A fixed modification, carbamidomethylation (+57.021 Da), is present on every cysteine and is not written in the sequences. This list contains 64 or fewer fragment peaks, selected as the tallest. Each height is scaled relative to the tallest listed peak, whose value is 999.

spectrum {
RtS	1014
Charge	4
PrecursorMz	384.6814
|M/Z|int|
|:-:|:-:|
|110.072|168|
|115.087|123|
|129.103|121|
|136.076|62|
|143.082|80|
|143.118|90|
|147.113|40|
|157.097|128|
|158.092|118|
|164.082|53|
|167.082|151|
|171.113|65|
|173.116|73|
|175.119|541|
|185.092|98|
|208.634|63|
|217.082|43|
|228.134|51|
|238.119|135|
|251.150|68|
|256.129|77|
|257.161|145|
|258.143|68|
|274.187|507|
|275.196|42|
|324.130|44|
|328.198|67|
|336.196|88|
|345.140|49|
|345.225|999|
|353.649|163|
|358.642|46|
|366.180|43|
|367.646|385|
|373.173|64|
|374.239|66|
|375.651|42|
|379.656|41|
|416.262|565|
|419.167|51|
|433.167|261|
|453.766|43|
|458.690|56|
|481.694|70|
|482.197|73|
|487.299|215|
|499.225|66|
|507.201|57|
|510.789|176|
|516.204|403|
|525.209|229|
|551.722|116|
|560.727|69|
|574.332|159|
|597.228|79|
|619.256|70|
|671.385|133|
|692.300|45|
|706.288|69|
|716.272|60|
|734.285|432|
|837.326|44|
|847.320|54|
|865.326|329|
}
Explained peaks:
ion	m/z
y1 +R	175.119
y2 +V	274.187
y3 +A	345.225
y3^2	173.116
y4 +A	416.262
y4^2	208.634
y5 +A	487.299
y6 +S	574.332
y7 +P	671.385
y7^2	336.196
b5	482.197
b6 +D	597.228
b7 +H	734.285
b7^2	367.646
b8 +M	865.326
b8^2	433.167
b9^2 +P	481.694
b10^2 +S	525.209
b11^2 +A	560.727
y1-NH3	158.092
y2-NH3	257.161
y3-NH3	328.198
b7-H2O	716.272
b7-H2O^2	358.642
b8-H2O	847.320
b10-H2O^2	516.204
b11-H2O^2	551.722
a7	706.288
a8	837.326
internal AA-CO	115.087
internal AA	143.082
internal AV-CO	143.118
internal PS-CO	157.097
internal PS-H2O	167.082
internal AV	171.113
internal PS	185.092
internal PSA-H2O	238.119
internal PSA	256.129
internal HAD	324.130
H immonium	110.072
y2+i	275.196
Peptide: N[+0.9840]GTHADHMPSAAAVR
Reliability: good, 95%
Competing matches: n/a
Modified residues: deamidation on N1; Formula: C62H98N22O22S; Monoisotopic mass: 1534.6947 Da; Precursor error: +1.2 ppm; Matched intensity: 83%; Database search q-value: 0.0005; Organism: Photorhabdus laumondii

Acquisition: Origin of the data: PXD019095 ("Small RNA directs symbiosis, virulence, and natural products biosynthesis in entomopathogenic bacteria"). The sample was sourced from Photorhabdus laumondii. Digestion was done with trypsin. Spectra were acquired on Q Exactive.